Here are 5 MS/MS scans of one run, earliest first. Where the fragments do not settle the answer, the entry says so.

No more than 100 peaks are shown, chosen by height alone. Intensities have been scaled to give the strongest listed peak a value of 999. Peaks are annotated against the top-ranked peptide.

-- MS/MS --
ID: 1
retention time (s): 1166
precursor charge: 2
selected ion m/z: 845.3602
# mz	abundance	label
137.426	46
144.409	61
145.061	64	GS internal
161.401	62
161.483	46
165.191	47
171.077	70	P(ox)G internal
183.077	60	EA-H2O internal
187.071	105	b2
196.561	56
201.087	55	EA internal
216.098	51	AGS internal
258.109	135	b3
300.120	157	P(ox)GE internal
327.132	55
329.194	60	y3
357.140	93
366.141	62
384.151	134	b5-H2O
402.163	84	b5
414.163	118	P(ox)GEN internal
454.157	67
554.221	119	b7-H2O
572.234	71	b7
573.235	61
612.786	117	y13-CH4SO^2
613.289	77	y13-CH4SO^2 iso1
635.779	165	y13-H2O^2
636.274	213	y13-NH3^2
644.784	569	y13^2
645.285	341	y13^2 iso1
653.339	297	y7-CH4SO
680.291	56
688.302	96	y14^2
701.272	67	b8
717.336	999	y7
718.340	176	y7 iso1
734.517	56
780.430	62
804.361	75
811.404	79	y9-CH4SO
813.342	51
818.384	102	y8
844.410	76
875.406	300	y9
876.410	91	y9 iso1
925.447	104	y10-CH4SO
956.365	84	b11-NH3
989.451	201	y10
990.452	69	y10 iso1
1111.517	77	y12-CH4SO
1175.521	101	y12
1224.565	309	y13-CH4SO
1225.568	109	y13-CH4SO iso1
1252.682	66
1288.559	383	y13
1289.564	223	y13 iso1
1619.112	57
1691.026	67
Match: GEAGSP(ox)GENGTP(ox)GAM(ox)GPR (confidence 75%)

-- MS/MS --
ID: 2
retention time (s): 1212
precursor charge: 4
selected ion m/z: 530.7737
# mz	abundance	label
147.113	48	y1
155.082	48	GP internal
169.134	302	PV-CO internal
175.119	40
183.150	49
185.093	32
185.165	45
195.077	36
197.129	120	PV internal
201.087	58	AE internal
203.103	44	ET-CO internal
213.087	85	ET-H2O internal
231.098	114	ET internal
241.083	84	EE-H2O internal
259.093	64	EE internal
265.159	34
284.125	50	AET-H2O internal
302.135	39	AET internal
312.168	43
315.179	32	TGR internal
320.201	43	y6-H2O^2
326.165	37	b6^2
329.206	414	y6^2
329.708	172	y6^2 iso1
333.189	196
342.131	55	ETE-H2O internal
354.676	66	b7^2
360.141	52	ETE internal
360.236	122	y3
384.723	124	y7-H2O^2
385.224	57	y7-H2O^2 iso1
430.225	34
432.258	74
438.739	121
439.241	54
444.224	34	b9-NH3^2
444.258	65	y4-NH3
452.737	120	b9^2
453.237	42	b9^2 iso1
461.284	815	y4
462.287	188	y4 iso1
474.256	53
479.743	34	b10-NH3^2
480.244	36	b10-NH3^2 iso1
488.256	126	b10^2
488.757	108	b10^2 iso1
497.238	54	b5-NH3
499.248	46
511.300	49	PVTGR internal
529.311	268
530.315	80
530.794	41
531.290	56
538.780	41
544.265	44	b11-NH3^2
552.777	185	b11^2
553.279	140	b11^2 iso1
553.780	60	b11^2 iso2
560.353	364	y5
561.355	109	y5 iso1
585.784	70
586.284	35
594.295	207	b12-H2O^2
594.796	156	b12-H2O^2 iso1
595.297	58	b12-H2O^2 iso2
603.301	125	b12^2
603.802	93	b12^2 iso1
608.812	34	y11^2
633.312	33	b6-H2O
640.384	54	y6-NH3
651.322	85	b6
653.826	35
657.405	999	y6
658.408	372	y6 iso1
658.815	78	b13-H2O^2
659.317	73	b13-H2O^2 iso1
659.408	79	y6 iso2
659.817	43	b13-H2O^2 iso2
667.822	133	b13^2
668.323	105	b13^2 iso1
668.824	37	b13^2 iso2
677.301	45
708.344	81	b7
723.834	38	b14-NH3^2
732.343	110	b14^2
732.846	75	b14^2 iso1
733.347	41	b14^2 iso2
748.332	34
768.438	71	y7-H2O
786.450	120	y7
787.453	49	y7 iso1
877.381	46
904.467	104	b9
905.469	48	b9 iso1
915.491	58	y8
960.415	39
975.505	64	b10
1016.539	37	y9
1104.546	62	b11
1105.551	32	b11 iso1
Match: KVN(deam)GNHGPVAETEEPVTGRK (confidence 95%)
Calculated mass: 2119.0658 Da
Share of listed intensity explained: 84%
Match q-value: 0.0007
Protein match: Phenylalanine-4-hydroxylase (PAH, A0A671WTF0)
Order not shown by the fragments: K1-H6, P8-V9, G18-R19

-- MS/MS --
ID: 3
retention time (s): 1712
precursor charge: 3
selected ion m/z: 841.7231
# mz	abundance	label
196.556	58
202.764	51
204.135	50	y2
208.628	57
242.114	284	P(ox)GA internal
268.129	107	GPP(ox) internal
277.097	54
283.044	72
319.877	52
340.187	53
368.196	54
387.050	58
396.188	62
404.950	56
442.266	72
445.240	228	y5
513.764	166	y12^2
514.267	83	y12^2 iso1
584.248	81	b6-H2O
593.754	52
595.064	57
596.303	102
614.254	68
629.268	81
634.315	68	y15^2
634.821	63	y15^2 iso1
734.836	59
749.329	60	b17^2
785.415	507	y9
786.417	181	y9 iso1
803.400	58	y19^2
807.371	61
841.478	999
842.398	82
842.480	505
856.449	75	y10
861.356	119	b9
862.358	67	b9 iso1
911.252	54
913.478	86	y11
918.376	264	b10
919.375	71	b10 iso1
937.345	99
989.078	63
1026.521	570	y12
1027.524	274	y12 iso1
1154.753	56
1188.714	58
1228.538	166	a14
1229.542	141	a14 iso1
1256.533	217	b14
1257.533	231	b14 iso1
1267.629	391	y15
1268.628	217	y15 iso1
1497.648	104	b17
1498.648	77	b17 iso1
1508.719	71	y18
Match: GDRGESGMAGPP(ox)GAP(ox)GAP(ox)GAP(ox)GAVGPSGK (confidence 35%)

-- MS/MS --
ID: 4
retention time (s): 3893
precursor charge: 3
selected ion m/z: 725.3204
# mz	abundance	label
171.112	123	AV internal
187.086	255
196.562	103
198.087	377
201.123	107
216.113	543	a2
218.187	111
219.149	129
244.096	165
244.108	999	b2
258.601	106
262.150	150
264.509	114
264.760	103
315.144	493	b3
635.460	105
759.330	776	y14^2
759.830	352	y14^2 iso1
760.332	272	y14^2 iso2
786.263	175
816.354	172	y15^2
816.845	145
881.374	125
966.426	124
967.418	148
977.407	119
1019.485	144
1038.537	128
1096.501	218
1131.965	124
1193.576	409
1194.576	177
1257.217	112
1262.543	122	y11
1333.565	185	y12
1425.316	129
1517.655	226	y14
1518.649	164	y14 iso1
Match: GWAVENPSAM(ox)ACAESRFTCK (confidence 90%)
Calculated mass: 2172.9391 Da
Share of listed intensity explained: 52%
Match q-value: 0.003
Protein match: Alcohol dehydrogenase 1 (LOC115566466, A0A671WN04)
Order not shown by the fragments: G1-W2, V4-E5, P7-S8, M10-K20

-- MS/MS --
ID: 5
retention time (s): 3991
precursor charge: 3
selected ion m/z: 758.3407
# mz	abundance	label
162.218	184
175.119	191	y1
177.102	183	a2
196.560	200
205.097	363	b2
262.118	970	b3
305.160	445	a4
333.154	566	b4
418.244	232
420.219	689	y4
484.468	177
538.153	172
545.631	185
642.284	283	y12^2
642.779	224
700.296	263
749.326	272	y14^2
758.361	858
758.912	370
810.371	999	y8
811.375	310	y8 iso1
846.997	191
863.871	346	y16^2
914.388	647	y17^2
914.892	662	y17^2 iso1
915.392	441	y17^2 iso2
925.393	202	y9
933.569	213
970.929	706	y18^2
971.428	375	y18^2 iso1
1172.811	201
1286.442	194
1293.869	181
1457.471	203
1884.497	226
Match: FGGAITNDVDDRSN(deam)GAFDGSTR (confidence 98%)
Calculated mass: 2271.9992 Da
Share of listed intensity explained: 67%
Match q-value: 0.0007
Protein match: Soluble scavenger receptor cysteine-rich domain-containing protein SSC5D (LOC115573554, A0A671VY82)
Order not shown by the fragments: F1-G2, N7-D8, V9-D10, D11-S13, G15-D18, G19-T21

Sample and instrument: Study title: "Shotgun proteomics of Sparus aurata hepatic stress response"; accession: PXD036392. Species of origin: Sparus aurata. Sample details: material: liver; trial: overcrowding; time: 54 days. Protein digestion was performed with trypsin. These spectra were measured on Q Exactive.